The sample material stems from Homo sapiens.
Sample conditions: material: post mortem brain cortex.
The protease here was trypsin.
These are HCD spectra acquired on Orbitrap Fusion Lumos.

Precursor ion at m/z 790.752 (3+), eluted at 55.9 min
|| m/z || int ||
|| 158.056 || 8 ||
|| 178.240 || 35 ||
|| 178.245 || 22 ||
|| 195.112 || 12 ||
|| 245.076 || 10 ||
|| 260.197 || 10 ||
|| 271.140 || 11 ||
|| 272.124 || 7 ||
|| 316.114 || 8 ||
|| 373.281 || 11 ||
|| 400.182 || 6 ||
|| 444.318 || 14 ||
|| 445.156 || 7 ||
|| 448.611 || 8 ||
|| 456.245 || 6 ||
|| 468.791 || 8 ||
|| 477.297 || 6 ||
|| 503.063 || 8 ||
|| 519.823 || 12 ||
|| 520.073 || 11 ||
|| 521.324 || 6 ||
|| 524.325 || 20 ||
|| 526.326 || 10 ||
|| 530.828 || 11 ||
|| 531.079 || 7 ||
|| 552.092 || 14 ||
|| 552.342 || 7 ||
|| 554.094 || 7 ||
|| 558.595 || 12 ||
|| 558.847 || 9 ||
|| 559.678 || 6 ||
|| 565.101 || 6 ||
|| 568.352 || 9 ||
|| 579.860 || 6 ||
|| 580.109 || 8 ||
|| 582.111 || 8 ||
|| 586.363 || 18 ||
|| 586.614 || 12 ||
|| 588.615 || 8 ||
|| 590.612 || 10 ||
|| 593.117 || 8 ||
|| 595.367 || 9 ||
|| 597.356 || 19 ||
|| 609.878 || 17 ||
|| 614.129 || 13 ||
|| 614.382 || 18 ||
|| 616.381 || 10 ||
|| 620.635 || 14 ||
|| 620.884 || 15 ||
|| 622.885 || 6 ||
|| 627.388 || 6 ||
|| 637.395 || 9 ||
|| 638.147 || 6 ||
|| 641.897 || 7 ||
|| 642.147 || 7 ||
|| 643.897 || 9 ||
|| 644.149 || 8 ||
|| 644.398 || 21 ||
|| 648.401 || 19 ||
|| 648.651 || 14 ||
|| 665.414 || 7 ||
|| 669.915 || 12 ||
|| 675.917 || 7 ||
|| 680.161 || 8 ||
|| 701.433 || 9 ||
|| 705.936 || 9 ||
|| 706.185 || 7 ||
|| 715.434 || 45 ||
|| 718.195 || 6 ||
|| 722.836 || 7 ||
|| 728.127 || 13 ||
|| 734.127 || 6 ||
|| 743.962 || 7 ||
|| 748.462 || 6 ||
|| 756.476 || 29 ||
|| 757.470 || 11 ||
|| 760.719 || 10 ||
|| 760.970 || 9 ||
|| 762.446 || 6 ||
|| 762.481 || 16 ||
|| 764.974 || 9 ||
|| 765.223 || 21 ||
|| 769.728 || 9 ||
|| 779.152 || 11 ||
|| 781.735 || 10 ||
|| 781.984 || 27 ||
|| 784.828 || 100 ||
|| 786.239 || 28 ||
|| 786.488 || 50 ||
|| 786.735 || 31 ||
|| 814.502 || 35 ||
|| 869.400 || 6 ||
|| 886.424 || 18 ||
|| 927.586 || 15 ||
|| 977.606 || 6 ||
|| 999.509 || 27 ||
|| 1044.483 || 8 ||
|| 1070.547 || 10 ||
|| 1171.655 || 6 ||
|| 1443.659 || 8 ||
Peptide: (carb)-NLETQKEIAEDELVAAEALLK (90%)
Modifications: carbamylation on the N-terminus; Monoisotopic mass: 2369.2326 Da; Matched intensity: 21%; Backbone bonds with an ion: 14 of 20; From protein: Laminin subunit alpha-2 (LAMA2, P24043); Location: 1732-1752; Taxon: Homo sapiens; Measured neutral mass: 2369.234 Da; Order not shown by the fragments: T4-E7, D11-E12, A16-E17, L20-K21
Fragment ions: [(158.056, "b1"), (260.197, "y2"), (271.140, "b2"), (272.124, "int AAE"), (316.114, "int AED"), (373.281, "y3"), (400.182, "b3"), (444.318, "y4"), (445.156, "int AEDE"), (644.398, "y6"), (715.434, "y7"), (814.502, "y8"), (869.400, "b7-NH3"), (886.424, "b7"), (927.586, "y9"), (999.509, "b8"), (1070.547, "b9"), (1171.655, "y11"), (1443.659, "b12")]